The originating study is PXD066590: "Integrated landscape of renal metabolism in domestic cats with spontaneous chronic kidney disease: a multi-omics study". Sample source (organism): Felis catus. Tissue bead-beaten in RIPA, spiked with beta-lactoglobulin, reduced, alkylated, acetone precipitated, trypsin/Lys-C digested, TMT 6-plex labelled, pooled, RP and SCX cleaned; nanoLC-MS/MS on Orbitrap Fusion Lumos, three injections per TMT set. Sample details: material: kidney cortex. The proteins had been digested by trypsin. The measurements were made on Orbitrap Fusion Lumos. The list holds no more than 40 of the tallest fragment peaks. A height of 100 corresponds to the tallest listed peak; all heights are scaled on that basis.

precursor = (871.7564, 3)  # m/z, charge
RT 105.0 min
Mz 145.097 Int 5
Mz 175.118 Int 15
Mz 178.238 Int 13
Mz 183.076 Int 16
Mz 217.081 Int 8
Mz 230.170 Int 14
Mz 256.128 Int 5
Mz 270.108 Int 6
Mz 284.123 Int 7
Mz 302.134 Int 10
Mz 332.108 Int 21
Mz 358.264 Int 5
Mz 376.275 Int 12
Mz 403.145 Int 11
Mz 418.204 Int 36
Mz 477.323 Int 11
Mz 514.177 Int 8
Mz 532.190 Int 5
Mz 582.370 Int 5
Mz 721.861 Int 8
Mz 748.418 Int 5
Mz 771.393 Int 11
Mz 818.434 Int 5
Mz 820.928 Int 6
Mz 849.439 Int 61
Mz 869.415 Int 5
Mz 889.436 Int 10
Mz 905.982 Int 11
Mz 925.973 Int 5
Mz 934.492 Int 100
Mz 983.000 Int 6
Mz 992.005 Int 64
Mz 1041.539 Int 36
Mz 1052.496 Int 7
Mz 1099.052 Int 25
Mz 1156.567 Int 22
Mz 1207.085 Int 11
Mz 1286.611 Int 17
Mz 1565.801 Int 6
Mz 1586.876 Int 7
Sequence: [Acetyl]-SATDDVDGLGVVRPHYGSVLDNER
How sure: almost certain
Close rivals: -
Modifications: acetylation on the N-terminus; Elemental formula: C110H173N33O41; Bond coverage: 16 of 23; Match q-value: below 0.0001; Source protein: IQ motif containing GTPase activating protein 1 (IQGAP1, A0ABI7Y4J9)
Assignments: y1 175.118, b2-H2O 183.076, internal TD 217.081, b3-H2O 284.123, b3 302.134, internal TDD 332.108, internal ATDD 403.145, y3 418.204, b5-H2O 514.177, b5 532.190, y12^2 721.861, y13^2 771.393, y14^2 820.928, y15^2 849.439, y8 889.436, y16^2 905.982, y17-NH3^2 925.973, y17^2 934.492, y18-H2O^2 983.000, y18^2 992.005, y19^2 1041.539, y9 1052.496, y20^2 1099.052, y21^2 1156.567, y22^2 1207.085, y11 1286.611